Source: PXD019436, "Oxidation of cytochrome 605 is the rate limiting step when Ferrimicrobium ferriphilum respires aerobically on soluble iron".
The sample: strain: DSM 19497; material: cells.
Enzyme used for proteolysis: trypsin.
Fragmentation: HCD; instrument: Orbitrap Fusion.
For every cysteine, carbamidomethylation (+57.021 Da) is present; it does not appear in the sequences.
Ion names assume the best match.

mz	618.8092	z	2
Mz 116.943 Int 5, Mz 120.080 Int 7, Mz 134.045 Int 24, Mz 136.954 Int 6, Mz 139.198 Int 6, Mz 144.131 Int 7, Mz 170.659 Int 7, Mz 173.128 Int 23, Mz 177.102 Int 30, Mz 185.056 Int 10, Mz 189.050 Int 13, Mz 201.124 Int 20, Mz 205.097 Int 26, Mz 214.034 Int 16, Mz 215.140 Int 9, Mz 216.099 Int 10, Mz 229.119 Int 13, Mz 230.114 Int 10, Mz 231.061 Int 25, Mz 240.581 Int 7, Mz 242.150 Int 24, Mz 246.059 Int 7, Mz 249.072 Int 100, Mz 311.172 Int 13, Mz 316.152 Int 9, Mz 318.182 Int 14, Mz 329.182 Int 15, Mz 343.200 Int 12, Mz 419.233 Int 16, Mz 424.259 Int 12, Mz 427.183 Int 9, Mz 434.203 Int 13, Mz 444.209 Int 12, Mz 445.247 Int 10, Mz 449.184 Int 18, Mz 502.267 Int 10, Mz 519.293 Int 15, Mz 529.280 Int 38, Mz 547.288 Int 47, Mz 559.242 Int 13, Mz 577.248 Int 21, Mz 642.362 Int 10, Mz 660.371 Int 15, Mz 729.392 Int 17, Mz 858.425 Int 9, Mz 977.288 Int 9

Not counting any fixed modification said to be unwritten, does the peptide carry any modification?
None to report.

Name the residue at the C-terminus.
D, that is, aspartate.

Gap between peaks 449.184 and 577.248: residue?
Difference 128.064, in line with glutamine (Q) (residue mass 128.059).

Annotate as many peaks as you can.
| m/z | ion |
|---|---|
| 120.080 | imm(F) |
| 134.045 | y(1) |
| 173.128 | int. SI-CO |
| 177.102 | a(2) |
| 201.124 | int. SI |
| 205.097 | b(2) |
| 215.140 | int. LT |
| 216.099 | int. QS |
| 229.119 | int. ID |
| 230.114 | int. TGA |
| 231.061 | y(2)-H2O |
| 242.150 | int. IQ |
| 249.072 | y(2) |
| 311.172 | int. IQS-H2O |
| 316.152 | int. SID |
| 318.182 | b(3) |
| 329.182 | int. IQS |
| 343.200 | int. LTGA |
| 419.233 | b(4) |
| 444.209 | int. QSID |
| 449.184 | y(4) |
| 519.293 | a(6) |
| 529.280 | b(6)-H2O |
| 547.288 | b(6) |
| 559.242 | y(5)-H2O |
| 577.248 | y(5) |
| 642.362 | b(7)-H2O |
| 660.371 | b(7) |
| 858.425 | b(9)-NH3 |

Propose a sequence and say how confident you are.
GFLTGAIQSIDD (99%)

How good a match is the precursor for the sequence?
Theoretical m/z 618.8090; mass error +0.4 ppm.

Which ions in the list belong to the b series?
b2, b3, b4, b6 and b7.

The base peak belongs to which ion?
What appears at m/z 249.072 is y(2), namely the last 2 residues (DD), charge 1+.

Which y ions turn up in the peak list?
y1, y2, y4 and y5.